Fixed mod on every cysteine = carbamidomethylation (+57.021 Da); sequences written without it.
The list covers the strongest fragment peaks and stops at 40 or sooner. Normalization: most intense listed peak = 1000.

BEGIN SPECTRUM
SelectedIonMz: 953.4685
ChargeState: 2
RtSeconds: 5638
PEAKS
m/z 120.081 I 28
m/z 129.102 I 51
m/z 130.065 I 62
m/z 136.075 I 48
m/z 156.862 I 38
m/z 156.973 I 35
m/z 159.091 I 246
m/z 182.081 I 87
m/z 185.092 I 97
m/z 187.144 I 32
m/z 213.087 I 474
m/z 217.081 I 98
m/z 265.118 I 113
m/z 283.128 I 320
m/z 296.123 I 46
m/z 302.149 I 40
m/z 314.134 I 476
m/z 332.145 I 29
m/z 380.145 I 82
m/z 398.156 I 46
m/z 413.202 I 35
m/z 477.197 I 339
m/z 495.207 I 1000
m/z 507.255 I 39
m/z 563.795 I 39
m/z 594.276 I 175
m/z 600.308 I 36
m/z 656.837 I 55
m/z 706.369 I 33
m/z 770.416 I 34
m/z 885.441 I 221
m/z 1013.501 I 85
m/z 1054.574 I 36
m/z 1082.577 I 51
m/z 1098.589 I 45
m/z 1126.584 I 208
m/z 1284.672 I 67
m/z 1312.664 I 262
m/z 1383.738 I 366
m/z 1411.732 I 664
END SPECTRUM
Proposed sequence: TLDNRVADQLWVPDTY (98%)
Modifications: none; Formula: C85H128N22O28; Error: -2.3 ppm; Backbone bonds with an ion: 10 of 15; Neutral mass: 1904.922 Da; Residues whose order the peaks leave open: T1-R5, V6-A7
Annotated peaks: 136.075 immonium Y | 159.091 immonium W | 182.081 y1 | 185.092 internal PD-CO | 187.144 a2 | 213.087 internal PD | 217.081 internal DT | 265.118 y2-H2O | 283.128 y2 | 296.123 internal PDT-H2O | 314.134 internal PDT | 380.145 y3-H2O | 398.156 y3 | 413.202 internal VPDT | 477.197 y4-H2O | 495.207 y4 | 507.255 b9(2+) | 563.795 b10(2+) | 594.276 y5 | 600.308 b5 | 656.837 b11(2+) | 706.369 b12(2+) | 770.416 b7 | 885.441 b8 | 1013.501 b9 | 1098.589 a10 | 1126.584 b10 | 1284.672 a11 | 1312.664 b11 | 1383.738 a12 | 1411.732 b12

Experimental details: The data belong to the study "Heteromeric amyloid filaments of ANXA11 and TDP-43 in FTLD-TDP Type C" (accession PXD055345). Sample organism: Homo sapiens. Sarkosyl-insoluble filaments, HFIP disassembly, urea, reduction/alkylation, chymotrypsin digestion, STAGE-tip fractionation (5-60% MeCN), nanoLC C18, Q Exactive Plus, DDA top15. Sample details: material: prefrontal cortex, sarkosyl-insoluble filament extract; clinical group: FTLD-TDP type C; extract: sarkosyl-insoluble, chymotrypsin digest; fraction: 4. Peptides were generated by digestion with chymotrypsin. Spectra from Q Exactive Plus, fragmentation method HCD.